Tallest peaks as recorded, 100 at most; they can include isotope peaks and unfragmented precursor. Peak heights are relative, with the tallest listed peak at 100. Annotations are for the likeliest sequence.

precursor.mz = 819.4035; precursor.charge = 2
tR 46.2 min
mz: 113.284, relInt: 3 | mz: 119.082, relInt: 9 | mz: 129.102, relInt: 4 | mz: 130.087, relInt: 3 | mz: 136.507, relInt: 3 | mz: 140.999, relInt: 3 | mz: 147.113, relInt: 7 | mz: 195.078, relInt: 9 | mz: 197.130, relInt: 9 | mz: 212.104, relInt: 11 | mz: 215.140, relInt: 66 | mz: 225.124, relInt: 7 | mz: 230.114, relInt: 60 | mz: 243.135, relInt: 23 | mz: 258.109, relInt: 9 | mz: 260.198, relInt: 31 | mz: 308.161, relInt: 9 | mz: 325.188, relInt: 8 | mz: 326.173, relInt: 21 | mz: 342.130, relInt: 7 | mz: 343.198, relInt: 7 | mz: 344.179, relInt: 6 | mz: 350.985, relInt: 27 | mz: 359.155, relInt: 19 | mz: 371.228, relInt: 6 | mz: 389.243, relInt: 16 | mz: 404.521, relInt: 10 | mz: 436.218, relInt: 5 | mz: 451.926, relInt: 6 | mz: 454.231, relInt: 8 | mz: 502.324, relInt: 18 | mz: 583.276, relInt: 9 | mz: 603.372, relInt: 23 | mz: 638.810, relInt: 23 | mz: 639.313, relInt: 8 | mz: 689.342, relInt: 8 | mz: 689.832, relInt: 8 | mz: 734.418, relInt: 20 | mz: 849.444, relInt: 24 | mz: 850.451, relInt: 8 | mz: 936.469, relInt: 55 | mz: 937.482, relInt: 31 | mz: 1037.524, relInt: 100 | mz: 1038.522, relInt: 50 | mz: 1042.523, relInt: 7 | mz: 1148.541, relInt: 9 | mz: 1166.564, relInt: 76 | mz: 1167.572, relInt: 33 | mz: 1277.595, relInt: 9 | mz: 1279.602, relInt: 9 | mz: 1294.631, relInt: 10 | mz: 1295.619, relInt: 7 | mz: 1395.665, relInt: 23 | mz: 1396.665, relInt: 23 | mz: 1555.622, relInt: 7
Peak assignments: 1037.524 y9, 1166.564 y10, 215.140 a2, 230.114 int. TQ, 936.469 y8, 1038.522 y9 M+1, 1167.572 y10 M+1, 260.198 y2, 849.444 y7, 603.372 y5, 243.135 b2, 1396.665 y12 M+1, 1395.665 y12, 638.810 y11-H2O^2+, 326.173 b3-H2O, 734.418 y6, 359.155 int. TQE, 502.324 y4, 389.243 y3, 212.104 int. TQ-H2O, 1294.631 y11, 1148.541 y10-H2O, 1277.595 y11-NH3, 258.109 int. QE, 583.276 b5-H2O, 689.342 y12-H2O^2+, 454.231 b4-H2O, 325.188 int. LTQ-H2O, 850.451 y7 M+1, 689.832 y12-NH3^2+, 639.313 y11-H2O^2+ M+1, 225.124 b2-H2O, 147.113 y1, 343.198 int. LTQ, 371.228 y3-H2O, 344.179 b3, 129.102 y1-H2O, 130.087 y1-NH3
Putative peptide: ELTQETSDMTLELK
Conf.: firm
Calculated monoisotopic mass: 1636.7866 Da; Mass error: +3.6 ppm; Protein: Synaptonemal complex protein 1 (SYCP1, Q15431); Location: 529-542; Taxon: Homo sapiens; Measured neutral mass: 1636.792 Da; Residues whose order the peaks leave open: E1-L2

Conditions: The origin of the sample is Homo sapiens. Digestion: trypsin. Fragmented using HCD.